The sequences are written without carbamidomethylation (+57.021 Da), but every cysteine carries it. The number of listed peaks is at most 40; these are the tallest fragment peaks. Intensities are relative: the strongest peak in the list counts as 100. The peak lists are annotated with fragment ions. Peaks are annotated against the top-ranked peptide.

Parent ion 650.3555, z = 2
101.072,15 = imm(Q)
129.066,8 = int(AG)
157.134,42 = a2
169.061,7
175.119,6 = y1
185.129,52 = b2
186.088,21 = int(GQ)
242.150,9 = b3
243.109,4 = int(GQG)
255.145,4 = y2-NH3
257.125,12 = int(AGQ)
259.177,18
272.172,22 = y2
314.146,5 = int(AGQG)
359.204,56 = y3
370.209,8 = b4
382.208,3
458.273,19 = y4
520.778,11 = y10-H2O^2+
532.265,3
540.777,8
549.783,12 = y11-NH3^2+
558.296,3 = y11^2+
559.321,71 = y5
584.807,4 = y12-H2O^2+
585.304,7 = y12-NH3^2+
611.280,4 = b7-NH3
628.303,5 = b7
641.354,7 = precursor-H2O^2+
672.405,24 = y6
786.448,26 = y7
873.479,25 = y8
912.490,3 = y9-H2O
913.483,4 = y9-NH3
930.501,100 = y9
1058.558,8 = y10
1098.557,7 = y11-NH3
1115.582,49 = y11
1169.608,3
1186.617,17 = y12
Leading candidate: IAGQGSNITVSPR
Confidence: 99%
PTMs: none
Formula: C54H94N18O19
Calculated mass: 1298.6943 Da
Precursor mass error: +1.7 ppm
Matched intensity: 94%
Organism: Photorhabdus laumondii
Order not shown by the fragments: none

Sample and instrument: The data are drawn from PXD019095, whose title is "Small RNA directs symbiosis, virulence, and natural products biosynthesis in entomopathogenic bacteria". In terms of species, the sample is from Photorhabdus laumondii. The enzyme used for digestion was trypsin. Data acquired on Q Exactive.